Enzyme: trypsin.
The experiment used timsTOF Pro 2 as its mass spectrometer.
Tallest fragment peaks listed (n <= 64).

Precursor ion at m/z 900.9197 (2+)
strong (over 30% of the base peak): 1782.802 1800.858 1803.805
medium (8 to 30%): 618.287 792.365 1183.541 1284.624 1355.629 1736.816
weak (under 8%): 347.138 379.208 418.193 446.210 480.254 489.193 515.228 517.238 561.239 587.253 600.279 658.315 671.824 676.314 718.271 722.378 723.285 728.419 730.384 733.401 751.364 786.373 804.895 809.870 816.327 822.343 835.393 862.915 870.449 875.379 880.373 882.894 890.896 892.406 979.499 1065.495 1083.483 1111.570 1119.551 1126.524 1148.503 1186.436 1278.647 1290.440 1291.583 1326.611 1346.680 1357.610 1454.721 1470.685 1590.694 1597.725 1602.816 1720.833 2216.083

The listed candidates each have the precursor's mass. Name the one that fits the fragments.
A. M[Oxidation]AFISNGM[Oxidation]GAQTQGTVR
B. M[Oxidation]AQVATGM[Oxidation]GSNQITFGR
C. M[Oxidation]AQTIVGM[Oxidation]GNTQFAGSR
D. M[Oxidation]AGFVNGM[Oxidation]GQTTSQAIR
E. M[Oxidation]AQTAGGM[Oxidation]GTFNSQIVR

Candidate B. b and y ion matches: 1 for A, 13 for B, 2 for C, 0 for D and 2 for E.

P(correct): 99%
Ions assigned: 379.208 = y3 +FGR, 480.254 = y4 +T, 979.499 = y9, 1126.524 = y10 +M[Oxidation], 1183.541 = y11 +G, 1284.624 = y12 +T, 1355.629 = y13 +A, 1454.721 = y14 +V, 347.138 = b3 +M[Oxidation]AQ, 446.210 = b4 +V, 517.238 = b5 +A, 618.287 = b6 +T, 822.343 = b8 +GM[Oxidation], 1119.551 = y11-CH4SO, 600.279 = b6-H2O, 892.406 = parent-NH3^2